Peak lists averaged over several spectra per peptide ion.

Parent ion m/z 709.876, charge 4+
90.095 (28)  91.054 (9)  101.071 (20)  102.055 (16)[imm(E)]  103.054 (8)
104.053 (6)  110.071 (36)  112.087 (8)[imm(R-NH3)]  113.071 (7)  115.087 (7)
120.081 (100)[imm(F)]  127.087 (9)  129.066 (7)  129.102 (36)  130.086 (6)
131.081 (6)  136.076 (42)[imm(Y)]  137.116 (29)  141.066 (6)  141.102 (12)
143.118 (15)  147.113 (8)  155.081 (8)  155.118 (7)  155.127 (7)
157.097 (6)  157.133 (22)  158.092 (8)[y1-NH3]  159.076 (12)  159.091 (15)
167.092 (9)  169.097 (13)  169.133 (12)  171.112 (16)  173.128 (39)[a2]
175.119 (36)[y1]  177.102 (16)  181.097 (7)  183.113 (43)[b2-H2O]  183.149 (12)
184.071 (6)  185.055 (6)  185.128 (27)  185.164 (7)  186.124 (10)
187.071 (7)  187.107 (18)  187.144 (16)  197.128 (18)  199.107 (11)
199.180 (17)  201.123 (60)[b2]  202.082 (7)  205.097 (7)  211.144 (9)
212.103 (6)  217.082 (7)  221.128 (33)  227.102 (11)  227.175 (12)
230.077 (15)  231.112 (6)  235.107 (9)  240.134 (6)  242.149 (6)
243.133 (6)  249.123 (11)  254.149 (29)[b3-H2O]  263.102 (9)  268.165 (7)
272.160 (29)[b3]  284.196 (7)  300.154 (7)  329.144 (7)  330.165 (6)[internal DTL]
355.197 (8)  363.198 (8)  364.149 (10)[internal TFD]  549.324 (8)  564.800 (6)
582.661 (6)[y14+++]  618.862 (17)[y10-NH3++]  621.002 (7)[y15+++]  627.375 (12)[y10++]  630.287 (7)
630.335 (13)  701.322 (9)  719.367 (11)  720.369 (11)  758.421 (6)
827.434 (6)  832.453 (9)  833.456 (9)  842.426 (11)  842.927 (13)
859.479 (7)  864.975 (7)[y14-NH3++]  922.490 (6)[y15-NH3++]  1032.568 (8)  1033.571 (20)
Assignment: ISALTFDLDDTLYDNRPVILRTER
Estimated confidence: 90%
Modified residues: none
Explained intensity: 34%
Protein match: 5-amino-6-(5-phospho-D-ribitylamino)uracil phosphatase YigB (yigB, P0ADP0)
Protein positions: 10-33
Taxon: Escherichia coli

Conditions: The sample comes from Escherichia coli. Ions fragmented via HCD.